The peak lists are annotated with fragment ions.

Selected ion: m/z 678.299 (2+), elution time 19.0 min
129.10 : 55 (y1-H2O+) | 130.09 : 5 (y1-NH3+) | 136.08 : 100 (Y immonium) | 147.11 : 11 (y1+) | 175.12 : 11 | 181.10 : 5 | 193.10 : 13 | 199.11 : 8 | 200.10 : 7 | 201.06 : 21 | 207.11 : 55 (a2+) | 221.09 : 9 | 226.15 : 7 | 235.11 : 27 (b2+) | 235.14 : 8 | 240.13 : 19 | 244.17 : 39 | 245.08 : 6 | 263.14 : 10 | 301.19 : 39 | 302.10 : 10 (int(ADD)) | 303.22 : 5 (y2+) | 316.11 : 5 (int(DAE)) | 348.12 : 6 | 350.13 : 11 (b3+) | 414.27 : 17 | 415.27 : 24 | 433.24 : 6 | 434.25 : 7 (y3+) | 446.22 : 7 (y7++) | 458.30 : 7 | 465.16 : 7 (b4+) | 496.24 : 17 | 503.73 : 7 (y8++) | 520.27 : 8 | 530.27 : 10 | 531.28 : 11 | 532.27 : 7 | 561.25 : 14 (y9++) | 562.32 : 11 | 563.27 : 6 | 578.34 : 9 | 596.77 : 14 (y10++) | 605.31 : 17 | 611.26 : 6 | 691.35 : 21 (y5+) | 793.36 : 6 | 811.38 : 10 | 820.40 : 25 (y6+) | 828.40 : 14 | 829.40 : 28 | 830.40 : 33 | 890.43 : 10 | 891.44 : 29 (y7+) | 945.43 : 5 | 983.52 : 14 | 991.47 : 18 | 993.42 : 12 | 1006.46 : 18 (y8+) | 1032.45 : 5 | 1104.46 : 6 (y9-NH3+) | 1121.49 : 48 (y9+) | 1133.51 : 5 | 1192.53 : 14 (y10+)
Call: YADDAEEQMRK (very high, 99%)
Matched intensity: 49%; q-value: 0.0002; Source protein: Cathepsin propeptide inhibitor domain-containing protein (GEV33_009597, A0A8J6HEX8); Location: 38-48; Taxon: Tenebrio molitor; Order not fixed by the main ion series: E7-Q8

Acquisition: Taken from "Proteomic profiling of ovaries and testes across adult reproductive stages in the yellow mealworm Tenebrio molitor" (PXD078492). Taxonomy: Tenebrio molitor. Recorded for this sample: material: ovary; time: 1 days post-eclosion. Proteins were cut into peptides with trypsin. The measurements used Q Exactive HF as the mass spectrometer and HCD for fragmentation.